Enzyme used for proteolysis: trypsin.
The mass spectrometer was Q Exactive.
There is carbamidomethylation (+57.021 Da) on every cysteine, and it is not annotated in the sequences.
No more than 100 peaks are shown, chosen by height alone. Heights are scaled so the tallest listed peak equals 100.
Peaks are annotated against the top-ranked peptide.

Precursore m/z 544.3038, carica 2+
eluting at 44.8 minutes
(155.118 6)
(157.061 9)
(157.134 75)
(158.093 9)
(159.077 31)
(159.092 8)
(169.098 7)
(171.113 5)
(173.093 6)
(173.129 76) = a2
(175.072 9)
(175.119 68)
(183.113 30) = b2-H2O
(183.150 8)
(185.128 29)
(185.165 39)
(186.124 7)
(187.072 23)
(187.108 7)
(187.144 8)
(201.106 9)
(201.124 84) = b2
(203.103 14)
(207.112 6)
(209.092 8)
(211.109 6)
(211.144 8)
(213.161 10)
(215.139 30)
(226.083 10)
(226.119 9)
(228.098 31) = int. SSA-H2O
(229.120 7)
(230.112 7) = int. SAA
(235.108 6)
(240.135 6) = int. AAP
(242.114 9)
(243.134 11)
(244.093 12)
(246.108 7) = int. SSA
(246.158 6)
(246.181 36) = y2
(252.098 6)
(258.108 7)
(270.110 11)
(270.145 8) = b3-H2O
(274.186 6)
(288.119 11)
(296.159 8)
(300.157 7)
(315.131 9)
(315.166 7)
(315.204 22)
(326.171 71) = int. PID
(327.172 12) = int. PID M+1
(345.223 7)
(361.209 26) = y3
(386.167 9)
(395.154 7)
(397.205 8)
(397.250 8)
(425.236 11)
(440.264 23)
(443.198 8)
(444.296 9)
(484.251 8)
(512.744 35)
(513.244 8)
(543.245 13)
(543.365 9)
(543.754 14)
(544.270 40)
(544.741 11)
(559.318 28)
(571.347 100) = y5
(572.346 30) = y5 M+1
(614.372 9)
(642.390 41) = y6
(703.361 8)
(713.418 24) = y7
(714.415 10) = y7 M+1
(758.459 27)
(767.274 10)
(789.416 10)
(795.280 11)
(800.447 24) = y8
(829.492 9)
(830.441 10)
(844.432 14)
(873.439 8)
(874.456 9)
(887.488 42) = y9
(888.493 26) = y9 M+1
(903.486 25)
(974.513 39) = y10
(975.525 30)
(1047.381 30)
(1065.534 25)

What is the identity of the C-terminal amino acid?
The residue is lysine (K).

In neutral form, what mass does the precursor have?
Take the m/z, subtract 1.00728, multiply what remains by 2, and you get 1086.593 Da.

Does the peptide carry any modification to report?
No, none.

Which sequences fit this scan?
LSSSAAPIDVK
Conf.: confident